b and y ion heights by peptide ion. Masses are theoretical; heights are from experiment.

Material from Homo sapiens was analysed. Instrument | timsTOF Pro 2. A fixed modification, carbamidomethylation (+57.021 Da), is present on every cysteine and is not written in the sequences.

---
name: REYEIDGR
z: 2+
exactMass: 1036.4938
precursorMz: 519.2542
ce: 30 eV
mz: [460.2514,578.2569,589.2940,691.3409,752.3574,806.3679,863.3893,881.4000]
intensity: [69,54,54,47,45,100,23,61]
label: ["y4","b4","y5","b5","y6","b6","b7","y7"]

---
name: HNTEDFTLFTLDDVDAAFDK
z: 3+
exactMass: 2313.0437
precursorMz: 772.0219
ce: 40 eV
mz: [423.1748,480.2453,482.1994,551.2824,553.2511,597.2263,603.7749,666.3093,744.2947,845.3424,880.4047,958.4265,995.4316,1105.4949,1108.5157,1209.5634,1356.6318]
intensity: [100,56,23,31,57,48,62,57,48,39,38,41,58,52,9,70,71]
label: ["b7(2+)","y4","b4","y5","b9(2+)","b5","b10(2+)","y6","b6","b7","y8","b8","y9","b9","y10","y11","y12"]

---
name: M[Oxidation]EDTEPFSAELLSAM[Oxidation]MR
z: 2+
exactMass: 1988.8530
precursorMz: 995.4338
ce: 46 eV
mz: [277.0853,392.1122,453.1948,493.1599,524.2319,611.2640,622.2025,724.3480,837.4321,866.3237,953.3557,966.4747,1037.5118,1124.5438,1368.6650,1379.6035,1497.7076]
intensity: [85,94,53,100,43,21,37,40,52,39,42,42,20,17,59,61,14]
label: ["b2","b3","y3","b4","y4","y5","b5","y6","y7","b7","b8","y8","y9","y10","y12","b12","y13"]

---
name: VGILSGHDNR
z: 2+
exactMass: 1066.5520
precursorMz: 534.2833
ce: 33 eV
mz: [270.1812,289.1619,404.1888,527.3188,541.2477,598.2692,685.3012,779.4046,798.3853,893.4476,911.4694,968.4908]
intensity: [29,33,47,21,31,34,100,14,59,16,21,29]
label: ["b3","y2","y3","b6","y4","y5","y6","b8","y7","b9","y8","y9"]

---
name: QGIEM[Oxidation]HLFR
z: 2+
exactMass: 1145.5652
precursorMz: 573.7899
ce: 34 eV
mz: [299.1714,322.1874,435.2714,572.3303,712.3083,719.3657,848.4083,961.4924,1018.5139]
intensity: [100,44,45,68,51,32,7,33,63]
label: ["b3","y2","y3","y4","b6","y5","y6","y7","y8"]

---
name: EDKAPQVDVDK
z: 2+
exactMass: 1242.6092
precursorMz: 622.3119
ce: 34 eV
mz: [262.1397,361.2082,373.1718,444.2089,575.3035,768.3887,800.4149,871.4520,883.4156,982.4840,999.5469,1097.5110]
intensity: [35,60,30,47,58,27,100,50,32,13,36,60]
label: ["y2","y3","b3","b4","y5","b7","y7","y8","b8","b9","y9","b10"]

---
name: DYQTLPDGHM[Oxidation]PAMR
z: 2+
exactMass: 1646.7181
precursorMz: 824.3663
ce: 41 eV
mz: [407.1561,508.2038,718.3406,758.3436,815.3651,930.3920,1027.4448,1027.4480]
intensity: [100,84,89,97,92,14,74,95]
label: ["b3","b4","b6","y6","y7","y8","y9","b9"]

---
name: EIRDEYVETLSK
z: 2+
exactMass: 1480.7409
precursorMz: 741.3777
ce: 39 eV
mz: [234.1448,448.2766,514.2620,577.3192,643.3046,676.3876,806.3679,839.4509,905.4363,968.4935,1034.4789,1083.5205,1135.5266,1239.6216,1248.6107,1335.6427,1352.7056]
intensity: [96,100,51,68,58,79,69,61,23,72,87,74,37,21,84,55,48]
label: ["y2","y4","b4","y5","b5","y6","b6","y7","b7","y8","b8","y9","b9","y10","b10","b11","y11"]

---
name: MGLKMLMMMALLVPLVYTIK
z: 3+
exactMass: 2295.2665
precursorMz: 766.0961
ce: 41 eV
mz: [805.4133,833.5131,932.5815,936.4538,1045.6656,1067.4943,1251.6155]
intensity: [100,43,10,84,46,26,30]
label: ["b7","y7","y8","b8","y9","b9","b11"]